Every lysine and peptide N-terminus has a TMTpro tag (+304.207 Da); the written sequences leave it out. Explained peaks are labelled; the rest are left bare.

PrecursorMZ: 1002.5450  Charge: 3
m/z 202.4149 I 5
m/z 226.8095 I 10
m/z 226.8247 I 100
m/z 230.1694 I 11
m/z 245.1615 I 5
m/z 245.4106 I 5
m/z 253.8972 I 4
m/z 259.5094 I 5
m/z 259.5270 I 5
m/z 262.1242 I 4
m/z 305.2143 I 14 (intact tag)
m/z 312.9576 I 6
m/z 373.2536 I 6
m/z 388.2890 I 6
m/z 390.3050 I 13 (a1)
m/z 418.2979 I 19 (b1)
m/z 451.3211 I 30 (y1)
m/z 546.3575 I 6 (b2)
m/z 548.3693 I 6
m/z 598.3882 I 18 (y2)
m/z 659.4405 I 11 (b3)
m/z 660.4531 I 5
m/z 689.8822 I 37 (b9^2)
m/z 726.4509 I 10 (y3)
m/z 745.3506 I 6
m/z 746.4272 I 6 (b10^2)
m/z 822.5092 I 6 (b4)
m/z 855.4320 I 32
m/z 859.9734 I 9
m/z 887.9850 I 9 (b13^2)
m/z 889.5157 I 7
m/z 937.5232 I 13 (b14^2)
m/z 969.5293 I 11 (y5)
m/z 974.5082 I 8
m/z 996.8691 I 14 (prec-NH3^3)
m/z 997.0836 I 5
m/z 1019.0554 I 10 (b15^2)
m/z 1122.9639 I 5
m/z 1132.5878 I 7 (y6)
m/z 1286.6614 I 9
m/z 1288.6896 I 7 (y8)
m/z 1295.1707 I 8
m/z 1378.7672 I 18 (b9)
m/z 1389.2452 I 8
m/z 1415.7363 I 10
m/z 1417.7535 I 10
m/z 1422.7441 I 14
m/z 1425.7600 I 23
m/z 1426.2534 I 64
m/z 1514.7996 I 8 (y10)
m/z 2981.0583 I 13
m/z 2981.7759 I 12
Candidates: {"IQLYVARDDLPEGVYNEQFK": "very strong, 99%"}
PTMs: only the fixed ones; Chemical formula: C125[13C]14H215N29[15N]4O40; Monoisotopic mass: 3004.6155 Da; Precursor mass error: -0.8 ppm; Share of listed intensity explained: 39%; Bonds covered: 13 of 19; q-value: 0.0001; Order not fixed by the main ion series: V5-D9, P11-E12, N16-E17

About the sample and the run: Protease for the digest: trypsin. Acquisition instrument: Orbitrap Fusion Lumos.